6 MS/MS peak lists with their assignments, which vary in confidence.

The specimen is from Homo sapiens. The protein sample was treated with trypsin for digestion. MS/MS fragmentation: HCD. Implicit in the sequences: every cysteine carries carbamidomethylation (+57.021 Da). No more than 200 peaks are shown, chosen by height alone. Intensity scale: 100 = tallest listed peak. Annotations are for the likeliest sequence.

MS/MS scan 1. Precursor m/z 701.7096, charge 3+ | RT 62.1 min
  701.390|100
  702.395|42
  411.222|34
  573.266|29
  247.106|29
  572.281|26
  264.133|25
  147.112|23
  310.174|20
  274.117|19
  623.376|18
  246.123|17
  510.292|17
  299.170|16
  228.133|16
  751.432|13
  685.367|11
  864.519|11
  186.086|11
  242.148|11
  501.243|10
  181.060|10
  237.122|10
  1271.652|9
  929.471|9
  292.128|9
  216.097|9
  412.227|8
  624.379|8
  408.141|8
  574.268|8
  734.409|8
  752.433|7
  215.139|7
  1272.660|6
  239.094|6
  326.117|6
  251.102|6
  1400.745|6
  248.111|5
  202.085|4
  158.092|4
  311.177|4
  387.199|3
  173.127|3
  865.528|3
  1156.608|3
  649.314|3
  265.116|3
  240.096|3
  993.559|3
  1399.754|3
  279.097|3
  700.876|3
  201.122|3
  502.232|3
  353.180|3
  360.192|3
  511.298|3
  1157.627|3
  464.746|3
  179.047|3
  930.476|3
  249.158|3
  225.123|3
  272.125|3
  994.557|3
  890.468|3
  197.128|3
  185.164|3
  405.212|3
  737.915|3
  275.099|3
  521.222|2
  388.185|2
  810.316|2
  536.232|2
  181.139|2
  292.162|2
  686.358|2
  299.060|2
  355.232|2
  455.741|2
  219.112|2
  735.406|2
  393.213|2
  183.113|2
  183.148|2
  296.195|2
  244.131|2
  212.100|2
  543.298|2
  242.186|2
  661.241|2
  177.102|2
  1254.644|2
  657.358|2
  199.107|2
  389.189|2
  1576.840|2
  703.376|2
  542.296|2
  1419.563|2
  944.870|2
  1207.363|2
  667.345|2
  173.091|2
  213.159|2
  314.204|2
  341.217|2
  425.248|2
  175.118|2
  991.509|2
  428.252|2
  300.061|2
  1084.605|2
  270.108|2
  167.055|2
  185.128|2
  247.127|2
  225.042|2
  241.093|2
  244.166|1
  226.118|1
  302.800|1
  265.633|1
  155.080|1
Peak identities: y1 = 147.112, y2 = 310.174, y3 = 411.222, y4 = 510.292, y5 = 623.376, y6 = 751.432, y7 = 864.519, y8 = 993.559, y10 = 1271.652, y11 = 1399.754, b2 = 292.128, b3 = 405.212, b6 = 703.376, y3-H2O = 393.213, y6-NH3 = 734.409, b2-H2O = 274.117, b2-NH3 = 275.099, b3-H2O = 387.199, b3-NH3 = 388.185, b4-H2O = 501.243, b4-NH3 = 502.232, b5-H2O = 572.281, b5-NH3 = 573.266, b6-H2O = 685.367, b8-NH3 = 929.471, b8-H2O^2+ = 464.746, b11-H2O^2+ = 667.345, a2 = 264.133, int NA-CO = 158.092, int VT-CO = 173.127, int VT-H2O = 183.113, int AI = 185.128, int LV-CO = 185.164, int NA = 186.086, int VT = 201.122, int LV = 213.159, int IN = 228.133, int TY-CO = 237.122, int LQ = 242.148, int IK = 242.186, int KD = 244.131, int TY-H2O = 247.106, int DY-CO = 251.102, int TY = 265.116, int DY = 279.097, int LVT-H2O = 296.195, int INA = 299.170, int LVT = 314.204, int QLV = 341.217, int LQL = 355.232, int DYE = 408.141, int AIKD = 428.252, int DYEL = 521.222, int KDYE = 536.232, int TY-H2O M+1 = 248.111, y2 M+1 = 311.177, y3 M+1 = 412.227, y4 M+1 = 511.298, b5-NH3 M+1 = 574.268, y5 M+1 = 624.379, y6-NH3 M+1 = 735.406, y6 M+1 = 752.433, y7 M+1 = 865.528, b8-NH3 M+1 = 930.476, y8 M+1 = 994.557, y10 M+1 = 1272.660, y11 M+1 = 1400.745
Candidate: QYINAIKDYELQLVTYK selected as M+1 (0.90)
Calculated mass: 2101.1096 Da; Order not shown by the fragments: Q1-Y2, N4-I6, D8-Y9

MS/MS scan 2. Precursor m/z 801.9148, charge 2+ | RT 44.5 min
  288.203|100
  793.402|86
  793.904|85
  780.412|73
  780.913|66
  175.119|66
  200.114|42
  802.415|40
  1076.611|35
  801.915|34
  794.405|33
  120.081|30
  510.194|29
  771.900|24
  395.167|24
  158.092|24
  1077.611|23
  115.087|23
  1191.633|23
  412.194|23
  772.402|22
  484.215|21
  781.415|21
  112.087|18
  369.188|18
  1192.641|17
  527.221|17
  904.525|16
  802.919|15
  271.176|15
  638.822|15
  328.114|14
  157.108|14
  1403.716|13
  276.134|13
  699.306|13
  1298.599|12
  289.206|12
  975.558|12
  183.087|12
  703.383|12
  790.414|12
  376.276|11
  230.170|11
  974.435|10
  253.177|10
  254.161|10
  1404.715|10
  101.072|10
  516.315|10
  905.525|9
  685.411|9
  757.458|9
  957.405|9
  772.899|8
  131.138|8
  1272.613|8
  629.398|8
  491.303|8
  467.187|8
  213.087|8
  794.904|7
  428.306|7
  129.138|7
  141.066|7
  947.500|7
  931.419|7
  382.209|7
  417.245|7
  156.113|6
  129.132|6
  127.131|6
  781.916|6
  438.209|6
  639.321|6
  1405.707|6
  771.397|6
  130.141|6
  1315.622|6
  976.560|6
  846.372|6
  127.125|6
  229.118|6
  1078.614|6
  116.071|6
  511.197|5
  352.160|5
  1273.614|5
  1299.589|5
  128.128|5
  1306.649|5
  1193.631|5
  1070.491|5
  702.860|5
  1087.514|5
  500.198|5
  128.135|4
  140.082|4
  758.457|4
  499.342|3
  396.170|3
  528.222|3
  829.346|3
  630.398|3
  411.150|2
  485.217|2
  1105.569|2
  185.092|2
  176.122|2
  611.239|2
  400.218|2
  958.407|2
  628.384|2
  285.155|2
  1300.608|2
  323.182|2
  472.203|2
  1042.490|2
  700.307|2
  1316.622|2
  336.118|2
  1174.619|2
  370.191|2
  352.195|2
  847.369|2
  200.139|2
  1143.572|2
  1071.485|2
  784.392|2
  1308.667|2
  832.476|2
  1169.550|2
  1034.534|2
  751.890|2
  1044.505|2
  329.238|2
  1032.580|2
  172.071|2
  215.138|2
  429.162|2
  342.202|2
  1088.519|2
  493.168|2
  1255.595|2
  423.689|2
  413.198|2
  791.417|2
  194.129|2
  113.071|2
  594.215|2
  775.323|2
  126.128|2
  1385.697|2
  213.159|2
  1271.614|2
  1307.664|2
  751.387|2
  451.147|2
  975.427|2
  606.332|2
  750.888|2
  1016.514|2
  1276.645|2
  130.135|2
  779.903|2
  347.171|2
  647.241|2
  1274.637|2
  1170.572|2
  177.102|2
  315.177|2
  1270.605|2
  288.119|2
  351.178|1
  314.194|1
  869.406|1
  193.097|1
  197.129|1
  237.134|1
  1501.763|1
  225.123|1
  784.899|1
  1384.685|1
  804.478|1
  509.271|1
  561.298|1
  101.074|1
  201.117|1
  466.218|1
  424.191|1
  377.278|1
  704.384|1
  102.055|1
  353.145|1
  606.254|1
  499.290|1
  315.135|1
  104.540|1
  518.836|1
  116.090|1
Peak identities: y1 = 175.119, y2 = 288.203, y3 = 417.245, y4 = 516.315, y5 = 629.398, y6 = 757.458, y7 = 904.525, y8 = 975.558, y9 = 1076.611, y10 = 1191.633, y12 = 1403.716, b1 = 200.114, b3 = 412.194, b4 = 527.221, b6 = 699.306, b7 = 846.372, b7^2+ = 423.689, b8 = 974.435, b9 = 1087.514, b11 = 1315.622, y1-H2O = 157.108, y1-NH3 = 158.092, y2-NH3 = 271.176, y3-NH3 = 400.218, y4-NH3 = 499.290, y10-NH3 = 1174.619, y12-H2O = 1385.697, b3-NH3 = 395.167, b4-NH3 = 510.194, b5-NH3 = 611.239, b7-NH3 = 829.346, b8-NH3 = 957.405, b9-NH3 = 1070.491, b10-NH3 = 1169.550, b11-NH3 = 1298.599, precursor-NH3^2+ = 793.402, precursor^2+ = 801.915, int PD-CO = 185.092, int PD = 213.087, int IV = 213.159, int VE = 229.118, int FQ = 276.134, int DTA = 288.119, int PDD = 328.114, int IVE = 342.202, int AFQ = 347.171, int PDDT = 429.162, int PDDTA = 500.198, immonium Q = 101.072, immonium E = 102.055, immonium R-NH3 = 112.087, immonium F = 120.081, y1 M+1 = 176.122, b1 M+1 = 201.117, y2 M+1 = 289.206, b3-NH3 M+1 = 396.170, b3 M+1 = 413.198, b7^2+ M+1 = 424.191, b4-NH3 M+1 = 511.197, b4 M+1 = 528.222, y5 M+1 = 630.398, b6 M+1 = 700.307, y6 M+1 = 758.457, precursor-NH3^2+ M+1 = 793.904, precursor-NH3^2+ M+2 = 794.405, precursor-NH3^2+ M+3 = 794.904, precursor^2+ M+1 = 802.415, precursor^2+ M+2 = 802.919, b7 M+1 = 847.369, y7 M+1 = 905.525, b8-NH3 M+1 = 958.407, y8 M+1 = 976.560, b9-NH3 M+1 = 1071.485, y9 M+1 = 1077.611, y9 M+2 = 1078.614, b9 M+1 = 1088.519, y10 M+1 = 1192.641, b11 M+1 = 1316.622, y12 M+1 = 1404.715, y12 M+2 = 1405.707
Candidate: [Carbamyl]-RPDDTAFQIVELR (0.99)
Calculated mass: 1601.8162 Da; Mass error: -0.7 ppm; Order not shown by the fragments: P2-D3

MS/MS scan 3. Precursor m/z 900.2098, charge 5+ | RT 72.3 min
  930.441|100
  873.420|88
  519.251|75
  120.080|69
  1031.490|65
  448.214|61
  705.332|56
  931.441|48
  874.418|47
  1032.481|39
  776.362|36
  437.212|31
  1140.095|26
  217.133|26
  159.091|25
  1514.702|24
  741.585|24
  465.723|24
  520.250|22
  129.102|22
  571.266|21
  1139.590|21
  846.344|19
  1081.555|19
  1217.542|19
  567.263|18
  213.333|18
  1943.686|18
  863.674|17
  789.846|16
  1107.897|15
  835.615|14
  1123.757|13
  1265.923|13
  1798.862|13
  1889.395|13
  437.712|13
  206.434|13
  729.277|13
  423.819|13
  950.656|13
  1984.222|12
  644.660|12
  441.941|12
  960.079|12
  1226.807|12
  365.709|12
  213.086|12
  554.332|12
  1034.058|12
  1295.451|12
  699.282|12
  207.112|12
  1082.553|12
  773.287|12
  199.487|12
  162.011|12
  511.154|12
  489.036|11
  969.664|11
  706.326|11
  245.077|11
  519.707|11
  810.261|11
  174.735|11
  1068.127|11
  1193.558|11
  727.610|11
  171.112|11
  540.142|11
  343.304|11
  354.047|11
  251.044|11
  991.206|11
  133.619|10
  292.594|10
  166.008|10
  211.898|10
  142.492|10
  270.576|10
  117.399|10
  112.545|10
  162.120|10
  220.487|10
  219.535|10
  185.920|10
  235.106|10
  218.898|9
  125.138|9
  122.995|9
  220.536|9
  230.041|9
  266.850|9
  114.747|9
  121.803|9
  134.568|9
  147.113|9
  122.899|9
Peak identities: y4 = 448.214, y5 = 519.251, y6 = 705.332, y7 = 776.362, y8 = 873.420, y8^2+ = 437.212, y9 = 930.441, y9^2+ = 465.723, y10 = 1031.490, b7 = 846.344, y11-H2O^2+ = 571.266, a2 = 217.133, int GI = 171.112, int SF-CO = 207.112, int PD = 213.086, int SF = 235.106, int DE = 245.077, int PDEDEI = 699.282, immonium F = 120.080, immonium W = 159.091, y8^2+ M+1 = 437.712, y5 M+1 = 520.250, y8 M+1 = 874.418, y9 M+1 = 931.441
Candidate: FPDEDEILEKDEALEDEDNKKDDGISFSNQTGPAWAGSER (0.60)

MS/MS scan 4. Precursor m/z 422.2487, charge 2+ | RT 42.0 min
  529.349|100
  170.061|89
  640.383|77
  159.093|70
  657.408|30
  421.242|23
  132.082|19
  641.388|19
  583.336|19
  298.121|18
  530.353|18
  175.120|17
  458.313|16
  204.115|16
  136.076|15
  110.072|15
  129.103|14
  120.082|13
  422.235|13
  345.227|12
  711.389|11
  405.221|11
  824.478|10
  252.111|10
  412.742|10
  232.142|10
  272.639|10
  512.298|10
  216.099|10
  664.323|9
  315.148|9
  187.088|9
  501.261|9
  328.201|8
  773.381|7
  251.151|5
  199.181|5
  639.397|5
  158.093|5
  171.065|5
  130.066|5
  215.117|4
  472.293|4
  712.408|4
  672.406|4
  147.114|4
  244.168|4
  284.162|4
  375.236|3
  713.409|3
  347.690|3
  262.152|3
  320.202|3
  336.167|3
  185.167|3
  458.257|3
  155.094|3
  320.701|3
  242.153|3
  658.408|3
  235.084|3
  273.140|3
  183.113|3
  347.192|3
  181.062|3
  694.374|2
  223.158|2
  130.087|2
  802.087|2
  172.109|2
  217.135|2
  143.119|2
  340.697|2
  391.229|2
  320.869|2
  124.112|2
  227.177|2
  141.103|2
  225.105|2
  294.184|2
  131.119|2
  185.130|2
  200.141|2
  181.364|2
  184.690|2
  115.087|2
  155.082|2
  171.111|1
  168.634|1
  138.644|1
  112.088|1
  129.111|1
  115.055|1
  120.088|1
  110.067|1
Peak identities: y1 = 175.120, y2 = 232.142, y3 = 345.227, y4 = 458.313, y5 = 529.349, y6 = 657.408, b2 = 315.148, y1-NH3 = 158.093, y2-NH3 = 215.117, y3-NH3 = 328.201, y6-NH3 = 640.383, b2-NH3 = 298.121, int AL = 185.130, int LL-CO = 199.181, int LL = 227.177, immonium R-NH3 = 112.088, immonium W = 159.093, y5 M+1 = 530.353, y6-NH3 M+1 = 641.388, y6 M+1 = 658.408
Candidate: WQALLGR (0.99)
Calculated mass: 842.4763 Da; Mass error: +7.8 ppm; Order not shown by the fragments: none

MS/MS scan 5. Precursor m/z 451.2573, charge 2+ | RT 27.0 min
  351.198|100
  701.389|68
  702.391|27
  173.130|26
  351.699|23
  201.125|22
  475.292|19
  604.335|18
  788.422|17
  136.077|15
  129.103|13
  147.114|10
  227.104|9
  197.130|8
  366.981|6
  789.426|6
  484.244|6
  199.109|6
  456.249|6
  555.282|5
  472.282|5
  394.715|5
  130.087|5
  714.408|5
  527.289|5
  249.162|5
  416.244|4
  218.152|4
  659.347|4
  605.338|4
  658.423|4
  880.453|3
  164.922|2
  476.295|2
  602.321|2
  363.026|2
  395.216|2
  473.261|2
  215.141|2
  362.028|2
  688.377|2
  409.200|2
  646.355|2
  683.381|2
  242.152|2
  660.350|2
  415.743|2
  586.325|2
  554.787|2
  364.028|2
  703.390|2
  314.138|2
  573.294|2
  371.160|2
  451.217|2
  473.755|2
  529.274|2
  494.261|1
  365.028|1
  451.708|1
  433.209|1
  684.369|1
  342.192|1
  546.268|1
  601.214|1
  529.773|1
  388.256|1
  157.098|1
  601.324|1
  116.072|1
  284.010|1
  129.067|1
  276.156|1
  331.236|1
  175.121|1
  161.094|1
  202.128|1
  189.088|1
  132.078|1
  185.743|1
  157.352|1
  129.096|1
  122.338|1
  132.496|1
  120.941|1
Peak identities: y1 = 147.114, y2 = 218.152, y3 = 331.236, y4 = 388.256, y5 = 475.292, y6 = 604.335, y7 = 701.389, y7^2+ = 351.198, y8 = 788.422, y8^2+ = 394.715, b2 = 201.125, b7 = 684.369, y1-H2O = 129.103, y1-NH3 = 130.087, y6-H2O = 586.325, y7-H2O = 683.381, y7-H2O^2+ = 342.192, a2 = 173.130, int PE-CO = 199.109, int PE = 227.104, int GLA = 242.152, int SPE = 314.138, int PESG = 371.160, int PESGL = 484.244, int PESGLA = 555.282, b2 M+1 = 202.128, y7^2+ M+1 = 351.699, y8^2+ M+1 = 395.216, y5 M+1 = 476.295, y6 M+1 = 605.338, y7 M+1 = 702.391, y7 M+2 = 703.390, y8 M+1 = 789.426
Candidate: ISPESGLAK (0.99)
Calculated mass: 900.4916 Da; Mass error: +9.3 ppm; Order not shown by the fragments: none

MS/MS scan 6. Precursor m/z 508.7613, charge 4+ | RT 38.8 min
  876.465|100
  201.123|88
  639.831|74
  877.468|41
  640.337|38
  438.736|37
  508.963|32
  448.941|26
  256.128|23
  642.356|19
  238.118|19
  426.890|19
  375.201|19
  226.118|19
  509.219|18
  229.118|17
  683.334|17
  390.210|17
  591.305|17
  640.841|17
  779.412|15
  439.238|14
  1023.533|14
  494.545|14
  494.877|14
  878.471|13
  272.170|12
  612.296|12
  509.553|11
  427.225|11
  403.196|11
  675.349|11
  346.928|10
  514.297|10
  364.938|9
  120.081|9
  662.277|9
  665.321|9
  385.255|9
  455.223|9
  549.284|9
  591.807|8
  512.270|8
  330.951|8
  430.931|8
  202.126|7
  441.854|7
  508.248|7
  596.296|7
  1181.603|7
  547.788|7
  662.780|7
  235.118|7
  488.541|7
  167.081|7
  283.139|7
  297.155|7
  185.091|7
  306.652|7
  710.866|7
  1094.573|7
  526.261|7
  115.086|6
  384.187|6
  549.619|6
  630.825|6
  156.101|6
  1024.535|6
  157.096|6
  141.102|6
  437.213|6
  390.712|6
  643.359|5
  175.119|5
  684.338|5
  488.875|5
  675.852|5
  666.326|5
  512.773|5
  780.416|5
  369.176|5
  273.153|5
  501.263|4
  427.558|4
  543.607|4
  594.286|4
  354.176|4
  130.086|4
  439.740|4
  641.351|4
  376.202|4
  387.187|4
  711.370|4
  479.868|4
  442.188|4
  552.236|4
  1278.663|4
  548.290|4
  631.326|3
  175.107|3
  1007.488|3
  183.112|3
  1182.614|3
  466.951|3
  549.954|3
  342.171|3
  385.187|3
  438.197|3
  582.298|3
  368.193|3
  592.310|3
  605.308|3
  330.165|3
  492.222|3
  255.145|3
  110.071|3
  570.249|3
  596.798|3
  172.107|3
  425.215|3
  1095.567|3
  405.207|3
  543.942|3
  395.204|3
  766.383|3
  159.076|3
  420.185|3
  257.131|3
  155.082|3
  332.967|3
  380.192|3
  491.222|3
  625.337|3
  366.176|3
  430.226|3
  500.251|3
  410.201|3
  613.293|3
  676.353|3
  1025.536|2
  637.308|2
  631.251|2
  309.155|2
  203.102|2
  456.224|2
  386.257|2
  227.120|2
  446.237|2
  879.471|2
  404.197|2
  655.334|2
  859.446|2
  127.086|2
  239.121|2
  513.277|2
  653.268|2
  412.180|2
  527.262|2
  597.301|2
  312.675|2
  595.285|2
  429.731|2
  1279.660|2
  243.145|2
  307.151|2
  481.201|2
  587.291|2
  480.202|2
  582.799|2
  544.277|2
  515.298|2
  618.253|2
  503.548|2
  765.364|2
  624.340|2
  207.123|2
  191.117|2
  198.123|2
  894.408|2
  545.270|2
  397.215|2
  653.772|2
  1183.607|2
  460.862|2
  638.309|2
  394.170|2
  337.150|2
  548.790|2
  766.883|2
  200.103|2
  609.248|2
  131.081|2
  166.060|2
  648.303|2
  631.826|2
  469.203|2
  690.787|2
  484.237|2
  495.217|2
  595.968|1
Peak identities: y1 = 175.119, y2 = 272.170, y3 = 385.255, y4 = 514.297, y5 = 642.356, y6 = 779.412, y6^2+ = 390.210, y7 = 876.465, y7^2+ = 438.736, y8 = 1023.533, y8^2+ = 512.270, y9 = 1094.573, y9^2+ = 547.788, y10 = 1181.603, y10^2+ = 591.305, y11 = 1278.663, y11^2+ = 639.831, y11^3+ = 426.890, y12^2+ = 675.349, y13^2+ = 710.866, y15^3+ = 549.284, b2 = 229.118, b3 = 330.165, b4 = 387.187, b5 = 484.237, b6 = 612.296, b7 = 683.334, y2-NH3 = 255.145, y5-H2O = 624.340, y5-H2O^2+ = 312.675, y7-NH3 = 859.446, y7-H2O^2+ = 429.731, y7-NH3^2+ = 430.226, y10-H2O^2+ = 582.298, y11-H2O^2+ = 630.825, y14-NH3^2+ = 766.383, b4-H2O = 369.176, b6-H2O = 594.286, b7-H2O = 665.321, a2 = 201.123, int GP-CO = 127.086, int TG-CO = 131.081, int GP = 155.082, int PS-CO = 157.096, int TG = 159.076, int PS-H2O = 167.081, int QA-CO = 172.107, int PS = 185.091, int PQ-CO = 198.123, int QA = 200.103, int PH-CO = 207.123, int PQ = 226.118, int PH = 235.118, int TGP-H2O = 238.118, int TGP = 256.128, int GPQ = 283.139, int PQA = 297.155, int GPQA = 354.176, int PQAA = 368.193, int TGPQ = 384.187, int PSAF = 403.196, int PHQE = 492.222, int PSAFP = 500.251, int HQEL = 508.248, int PSAFPH = 637.308, immonium H = 110.071, immonium F = 120.081, a2 M+1 = 202.126, int PQ M+1 = 227.120, int TGP-H2O M+1 = 239.121, int TGP M+1 = 257.131, int TGPQ M+1 = 385.187, y3 M+1 = 386.257, y6^2+ M+1 = 390.712, int PSAF M+1 = 404.197, y11^3+ M+1 = 427.225, y11^3+ M+2 = 427.558, y7^2+ M+1 = 439.238, y7^2+ M+2 = 439.740, y8^2+ M+1 = 512.773, y8^2+ M+2 = 513.277, y4 M+1 = 515.298, y9^2+ M+1 = 548.290, y9^2+ M+2 = 548.790, y15^3+ M+1 = 549.619, y15^3+ M+2 = 549.954, y10-H2O^2+ M+1 = 582.799, y10^2+ M+1 = 591.807, y10^2+ M+2 = 592.310, b6-H2O M+1 = 595.285, y11-H2O^2+ M+1 = 631.326, y11-H2O^2+ M+2 = 631.826, int PSAFPH M+1 = 638.309, y11^2+ M+1 = 640.337, y11^2+ M+2 = 640.841, y5 M+1 = 643.359, b7-H2O M+1 = 666.326, y12^2+ M+1 = 675.852, y12^2+ M+2 = 676.353, b7 M+1 = 684.338, y13^2+ M+1 = 711.370, y14-NH3^2+ M+1 = 766.883, y6 M+1 = 780.416, y7 M+1 = 877.468, y7 M+2 = 878.471, y7 M+3 = 879.471, y8 M+1 = 1024.535, y8 M+2 = 1025.536, y9 M+1 = 1095.567, y10 M+1 = 1182.614, y10 M+2 = 1183.607, y11 M+1 = 1279.660
Candidate: DITGPQAAPSAFPHQELPR (0.99)
Calculated mass: 2031.0174 Da; Mass error: -0.6 ppm; Order not shown by the fragments: D1-I2